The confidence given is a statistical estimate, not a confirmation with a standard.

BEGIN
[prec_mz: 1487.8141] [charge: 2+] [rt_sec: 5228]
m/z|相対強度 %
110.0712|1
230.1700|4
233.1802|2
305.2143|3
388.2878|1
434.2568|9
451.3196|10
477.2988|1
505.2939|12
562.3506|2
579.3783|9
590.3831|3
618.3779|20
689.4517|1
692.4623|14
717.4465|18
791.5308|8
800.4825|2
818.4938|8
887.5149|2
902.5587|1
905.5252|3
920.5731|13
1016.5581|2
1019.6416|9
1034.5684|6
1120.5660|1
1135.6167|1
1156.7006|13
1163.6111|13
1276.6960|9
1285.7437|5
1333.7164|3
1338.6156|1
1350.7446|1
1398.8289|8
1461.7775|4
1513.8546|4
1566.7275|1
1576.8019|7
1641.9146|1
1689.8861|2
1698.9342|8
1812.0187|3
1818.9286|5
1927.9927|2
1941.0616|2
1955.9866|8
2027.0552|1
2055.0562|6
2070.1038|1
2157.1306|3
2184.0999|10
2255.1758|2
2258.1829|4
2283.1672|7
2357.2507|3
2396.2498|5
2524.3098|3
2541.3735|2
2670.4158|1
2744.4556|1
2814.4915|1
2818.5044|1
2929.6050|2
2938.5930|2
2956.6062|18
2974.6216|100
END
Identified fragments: 451.3196 (y1), 579.3783 (y2), 692.4623 (y3), 791.5308 (y4), 920.5731 (y5), 1019.6416 (y6), 1156.7006 (y7), 1285.7437 (y8), 1398.8289 (y9), 1513.8546 (y10), 1641.9146 (y11), 1698.9342 (y12), 1812.0187 (y13), 1941.0616 (y14), 2070.1038 (y15), 2157.1306 (y16), 2258.1829 (y17), 2357.2507 (y18), 2541.3735 (y20), 434.2568 (b1), 505.2939 (b2), 618.3779 (b3), 717.4465 (b4), 818.4938 (b5), 905.5252 (b6), 1034.5684 (b7), 1163.6111 (b8), 1276.6960 (b9), 1333.7164 (b10), 1461.7775 (b11), 1576.8019 (b12), 1689.8861 (b13), 1818.9286 (b14), 1955.9866 (b15), 2055.0562 (b16), 2184.0999 (b17), 2283.1672 (b18), 2396.2498 (b19), 2524.3098 (b20), 562.3506 (y2-NH3), 902.5587 (y5-H2O), 800.4825 (b5-H2O), 887.5149 (b6-H2O), 1016.5581 (b7-H2O), 477.2988 (a2), 590.3831 (a3), 689.4517 (a4), 1135.6167 (a8), 1927.9927 (a15), 2027.0552 (a16), 2255.1758 (a18), 2974.6216 (precursor), 110.0712 (immonium H), 305.2143 (tag ion)
Putative IDs:
1. (tmtpro)-EAIVTSEELGQDLEHVEVLQK(tmtpro), 99%
PTMs: a TMTpro tag on the N-terminus and a TMTpro tag on K21
Molecular formula: C118[13C]14H218N28[15N]4O44
Monoisotopic mass: 2973.6156 Da
Error: -0.6 ppm
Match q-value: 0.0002
Observed mass: 2973.614 Da
Order not shown by the fragments: none

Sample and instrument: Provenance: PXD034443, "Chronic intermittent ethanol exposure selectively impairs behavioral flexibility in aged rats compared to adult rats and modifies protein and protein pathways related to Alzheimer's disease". Sample species: Rattus norvegicus. The sample: material: hippocampus; time: young adult (8 weeks old at start); tmt mix: ethanol gavage and water gavage rats; fraction: 14. Proteolysis: trypsin. For these measurements the instrument was Q Exactive HF.